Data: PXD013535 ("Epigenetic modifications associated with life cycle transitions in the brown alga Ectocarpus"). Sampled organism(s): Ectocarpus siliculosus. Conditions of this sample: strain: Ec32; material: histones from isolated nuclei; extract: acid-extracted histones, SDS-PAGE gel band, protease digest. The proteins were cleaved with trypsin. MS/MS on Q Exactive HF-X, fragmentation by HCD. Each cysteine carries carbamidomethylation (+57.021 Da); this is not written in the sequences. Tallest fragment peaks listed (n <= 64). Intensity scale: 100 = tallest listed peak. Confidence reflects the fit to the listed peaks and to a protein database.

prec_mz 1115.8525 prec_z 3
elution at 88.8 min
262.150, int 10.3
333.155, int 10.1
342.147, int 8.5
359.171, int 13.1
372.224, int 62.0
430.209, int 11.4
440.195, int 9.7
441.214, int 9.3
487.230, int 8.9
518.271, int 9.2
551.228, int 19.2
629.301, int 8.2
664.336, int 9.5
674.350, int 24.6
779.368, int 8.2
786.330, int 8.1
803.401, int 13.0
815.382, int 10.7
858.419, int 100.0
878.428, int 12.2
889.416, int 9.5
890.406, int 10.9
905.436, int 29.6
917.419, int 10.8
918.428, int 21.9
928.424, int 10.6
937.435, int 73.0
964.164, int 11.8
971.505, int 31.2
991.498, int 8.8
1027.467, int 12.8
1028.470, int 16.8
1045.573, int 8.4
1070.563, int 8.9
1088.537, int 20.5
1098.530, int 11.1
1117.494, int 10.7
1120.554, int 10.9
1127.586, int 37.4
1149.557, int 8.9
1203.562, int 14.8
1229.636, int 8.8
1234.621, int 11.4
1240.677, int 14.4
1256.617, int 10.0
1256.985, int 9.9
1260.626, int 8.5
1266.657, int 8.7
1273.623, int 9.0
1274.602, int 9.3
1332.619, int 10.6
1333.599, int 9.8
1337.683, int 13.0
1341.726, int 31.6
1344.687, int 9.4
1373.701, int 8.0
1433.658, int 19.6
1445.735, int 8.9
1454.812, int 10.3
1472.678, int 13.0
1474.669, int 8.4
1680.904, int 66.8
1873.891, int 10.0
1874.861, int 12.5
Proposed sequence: AQPFNAWTAELNEPPM[Oxidation]VTEDGIDTSGWPQK
Conf.: fairly high, 90%
Chemical formula: C148H217N37O50S
Monoisotopic mass: 3344.5296 Da
Matched intensity: 35%
Taxon: Ectocarpus siliculosus
Measured neutral mass: 3344.536 Da
Order not shown by the fragments: A1-A6, T8-E13, P14-V17, G21-I22, T24-W27, P28-K30
Peak annotations: internal FNA (333.155), internal PPM[Oxidation] (342.147), internal PFN (359.171), y3 (372.224), internal PFNA (430.209), internal PPM[Oxidation]V (441.214), internal QPFN (487.230), b6 (629.301), y7 (803.401), b7 (815.382), y17-CH4SO++ (905.436), y8 (918.428), y17-H2O++ (928.424), y17++ (937.435), y10 (1088.537), y11 (1203.562), y12 (1332.619), y13 (1433.658), b13 (1472.678)
Probably co-isolated: AM[Oxidation]FGQPEITLGVIPGWGGTQR/2 at m/z 1116.07, with y5 (518.271), b5 (551.228), y8 (858.419), b8 (890.406), y9 (971.505), y12 (1240.677), b12 (1260.626), y13 (1341.726), y14 (1454.812), y16 (1680.904)